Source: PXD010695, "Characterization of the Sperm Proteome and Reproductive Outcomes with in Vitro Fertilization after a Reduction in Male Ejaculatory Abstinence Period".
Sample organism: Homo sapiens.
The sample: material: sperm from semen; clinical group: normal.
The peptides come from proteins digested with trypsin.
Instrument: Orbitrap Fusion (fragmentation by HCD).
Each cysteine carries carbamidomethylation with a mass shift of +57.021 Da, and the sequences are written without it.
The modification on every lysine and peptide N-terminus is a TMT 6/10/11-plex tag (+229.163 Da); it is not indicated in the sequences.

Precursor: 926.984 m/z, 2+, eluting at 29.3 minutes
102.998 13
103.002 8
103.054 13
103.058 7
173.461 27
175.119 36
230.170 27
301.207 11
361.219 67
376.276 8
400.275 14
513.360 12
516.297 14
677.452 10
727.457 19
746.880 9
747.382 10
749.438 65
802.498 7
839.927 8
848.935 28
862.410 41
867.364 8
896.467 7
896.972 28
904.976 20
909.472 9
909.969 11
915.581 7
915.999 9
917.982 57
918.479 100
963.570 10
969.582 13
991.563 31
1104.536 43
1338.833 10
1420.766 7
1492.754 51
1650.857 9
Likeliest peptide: AVLVDLEPGTMDSVR plus a sodium ion in place of a proton (+21.982 Da), site not determined - 90%
Observed mass: 1851.953 Da
Fragment matches:
m/z 175.119: y(1) +R
m/z 361.219: y(3) +SV
m/z 862.410: y(8)
m/z 1104.536: y(10) +LE
m/z 301.207: b(1) +A
m/z 400.275: b(2) +V
m/z 513.360: b(3) +L
m/z 749.438: b(5) +VD[+21.9819]
m/z 991.563: b(7) +LE
m/z 1492.754: b(12)
m/z 963.570: a(7)
m/z 917.982: prec-H2O 2+
m/z 918.479: prec-NH3 2+
m/z 230.170: intact tag